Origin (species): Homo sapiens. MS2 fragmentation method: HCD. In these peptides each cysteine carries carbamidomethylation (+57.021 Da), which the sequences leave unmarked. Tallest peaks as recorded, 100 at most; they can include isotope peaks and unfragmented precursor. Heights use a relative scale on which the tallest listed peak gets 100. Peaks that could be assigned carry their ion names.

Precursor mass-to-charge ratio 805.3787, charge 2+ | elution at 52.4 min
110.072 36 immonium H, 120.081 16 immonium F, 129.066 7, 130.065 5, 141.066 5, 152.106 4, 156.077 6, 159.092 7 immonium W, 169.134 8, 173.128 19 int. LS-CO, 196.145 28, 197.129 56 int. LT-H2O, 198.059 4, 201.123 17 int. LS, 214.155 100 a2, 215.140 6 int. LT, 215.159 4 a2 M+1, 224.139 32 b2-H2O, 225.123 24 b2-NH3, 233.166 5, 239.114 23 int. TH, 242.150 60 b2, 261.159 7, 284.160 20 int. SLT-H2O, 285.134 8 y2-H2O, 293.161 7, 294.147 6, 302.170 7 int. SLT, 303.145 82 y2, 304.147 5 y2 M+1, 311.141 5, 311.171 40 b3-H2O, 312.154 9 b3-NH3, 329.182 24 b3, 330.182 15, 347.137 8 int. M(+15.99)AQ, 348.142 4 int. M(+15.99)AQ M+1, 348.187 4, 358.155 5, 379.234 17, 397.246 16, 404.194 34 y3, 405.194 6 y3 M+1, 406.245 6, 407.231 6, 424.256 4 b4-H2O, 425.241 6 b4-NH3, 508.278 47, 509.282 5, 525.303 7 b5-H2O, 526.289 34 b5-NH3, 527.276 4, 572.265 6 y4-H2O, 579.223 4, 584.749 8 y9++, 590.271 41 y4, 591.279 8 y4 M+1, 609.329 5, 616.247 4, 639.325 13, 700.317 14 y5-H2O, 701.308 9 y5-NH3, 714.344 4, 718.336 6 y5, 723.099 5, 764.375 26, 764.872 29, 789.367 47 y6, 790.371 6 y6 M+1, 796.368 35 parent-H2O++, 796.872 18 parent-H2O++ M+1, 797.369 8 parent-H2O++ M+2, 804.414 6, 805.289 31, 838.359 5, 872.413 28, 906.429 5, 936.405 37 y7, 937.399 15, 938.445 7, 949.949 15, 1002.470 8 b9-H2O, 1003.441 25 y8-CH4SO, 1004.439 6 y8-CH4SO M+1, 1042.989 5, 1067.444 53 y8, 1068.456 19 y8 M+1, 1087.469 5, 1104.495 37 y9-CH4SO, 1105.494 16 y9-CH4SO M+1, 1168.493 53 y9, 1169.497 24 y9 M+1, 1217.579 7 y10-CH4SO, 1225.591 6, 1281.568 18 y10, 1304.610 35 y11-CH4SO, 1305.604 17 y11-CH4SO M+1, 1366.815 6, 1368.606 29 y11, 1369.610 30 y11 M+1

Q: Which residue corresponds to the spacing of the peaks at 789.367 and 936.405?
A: The gap comes to 147.038. The residue that fits is methionine (M) with oxidation, residue mass 147.035.

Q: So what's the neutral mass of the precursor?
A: By the relation M = (m/z − 1.00728) × 2, M is 1608.743 Da.

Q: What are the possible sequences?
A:
1. QLSLTMM(+15.99)AQWTHF	very strong, 98%

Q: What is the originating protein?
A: Carboxylesterase 3 (CES3, Q6UWW8), residues 491 to 503.

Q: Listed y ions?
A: y2, y3, y4, y5, y6, y7, y8, y9, y10 and y11.

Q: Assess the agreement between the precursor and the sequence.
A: Calculated m/z: 805.3787; error: 0.0 ppm.

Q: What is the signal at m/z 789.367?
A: Ion y6 is the peak at m/z 789.367: the last 6 residues (AQWTHF), charge 1+.